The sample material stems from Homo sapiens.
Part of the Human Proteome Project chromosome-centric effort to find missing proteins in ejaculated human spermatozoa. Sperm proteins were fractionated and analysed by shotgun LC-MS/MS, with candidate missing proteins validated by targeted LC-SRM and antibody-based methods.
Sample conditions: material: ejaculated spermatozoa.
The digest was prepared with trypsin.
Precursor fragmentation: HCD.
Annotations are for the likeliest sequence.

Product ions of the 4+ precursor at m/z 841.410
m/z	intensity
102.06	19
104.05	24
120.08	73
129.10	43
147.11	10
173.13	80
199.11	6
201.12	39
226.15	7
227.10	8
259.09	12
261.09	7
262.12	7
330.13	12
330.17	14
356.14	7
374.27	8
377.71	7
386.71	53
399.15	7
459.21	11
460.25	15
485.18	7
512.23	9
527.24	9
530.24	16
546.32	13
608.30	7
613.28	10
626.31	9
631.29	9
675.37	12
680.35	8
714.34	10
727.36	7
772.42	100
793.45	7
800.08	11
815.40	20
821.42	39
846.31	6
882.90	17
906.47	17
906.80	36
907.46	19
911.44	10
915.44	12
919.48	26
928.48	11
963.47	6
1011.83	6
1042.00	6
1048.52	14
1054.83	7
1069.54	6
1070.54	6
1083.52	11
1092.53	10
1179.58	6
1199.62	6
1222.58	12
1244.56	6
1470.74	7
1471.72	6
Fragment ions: imm(E) 102.06 | imm(M) 104.05 | imm(F) 120.08 | y1-H2O 129.10 | y1 147.11 | a2 173.13 | internal TP 199.11 | b2 201.12 | internal KP 226.15 | internal PE 227.10 | internal EE 259.09 | internal ME 261.09 | internal EEA 330.13 | b3 330.17 | internal PEE 356.14 | y3 374.27 | y7-H2O 2+ 377.71 | y7 2+ 386.71 | internal PEGD 399.15 | b4 459.21 | y8 2+ 460.25 | b5-H2O 512.23 | internal PEGDK 527.24 | b5 530.24 | y5 546.32 | b6-H2O 613.28 | internal PEGDKV 626.31 | b6 631.29 | y6 675.37 | b14-NH3 2+ 727.36 | y7 772.42 | y15 2+ 882.90 | y24 3+ 911.44 | y8 919.48 | y27 3+ 1011.83 | b19 2+ 1042.00 | y9 1048.52 | y28 3+ 1054.83 | b20-H2O 2+ 1083.52 | b20 2+ 1092.53 | y10 1179.58 | b22 2+ 1222.58 | b12 1244.56 | b14 1470.74
Proposed sequence: SLEEATPSKEGDILKPEEETMEFPEGDKVK (secure)
PTMs: none
Calculated monoisotopic mass: 3361.6123 Da
Share of listed intensity explained: 76%
Cleavages seen: 17 of 29
From protein: Thioredoxin domain-containing protein 2 (TXNDC2, Q86VQ3)
Taxon: Homo sapiens
Neutral mass: 3361.611 Da
Stretches of unproven order: S1-L2, P7-D12, P16-E19, G26-D27, K28-V29